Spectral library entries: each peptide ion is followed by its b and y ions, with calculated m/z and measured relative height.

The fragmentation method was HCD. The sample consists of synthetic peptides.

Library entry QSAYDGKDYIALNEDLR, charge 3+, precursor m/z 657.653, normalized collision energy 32
175.1190(1999) y1
216.0979(1100) b2
287.1350(600) b3
288.2030(7597) y2
380.2034(300) y6^2
403.2299(1200) y3
450.1983(200) b4
532.2725(1800) y4
646.3155(7299) y5
675.3566(100) y11^2
703.8674(600) y12^2
759.3995(5600) y6
761.3808(700) y13^2
830.4366(9999) y7
842.9125(300) y14^2
865.3687(100) b8
878.4310(600) y15^2
921.9471(600) y16^2
943.5208(1899) y8
1028.4320(400) b9
1106.5841(800) y9
1221.6110(1000) y10

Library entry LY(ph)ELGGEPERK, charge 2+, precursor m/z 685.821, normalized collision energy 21
147.1128(500) y1
303.2139(3401) y2
357.1210(3401) b2
486.1636(4799) b3
507.7644(600) y9^2
529.3093(9999) y4
599.2477(4199) b4
612.7684(1000) b10^2
629.2792(1600) y10^2
656.2691(1700) b5
713.2906(700) b6
715.3734(2400) y6
772.3948(6601) y7
842.3332(5297) b7
885.4789(3401) y8
1014.5214(2700) y9
1068.4286(2400) b9
1224.5297(700) b10

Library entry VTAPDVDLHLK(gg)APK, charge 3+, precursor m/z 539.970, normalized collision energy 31
147.1128(300) y1
201.1234(1800) b2
244.1656(1600) y2
315.2027(1000) y3
404.2454(300) y6^2
460.7874(800) y7^2
518.3009(300) y8^2
557.3406(800) y4
567.8351(1300) y9^2
583.3086(100) b6
625.3486(1100) y10^2
652.3539(200) b11^2
670.4246(1100) y5
673.8750(9999) y11^2
709.3936(4799) y12^2
759.9174(1600) y13^2
807.4835(1100) y6
920.5676(500) y7
1035.5946(800) y8
1134.6630(200) y9
1249.6899(300) y10
1346.7427(200) y11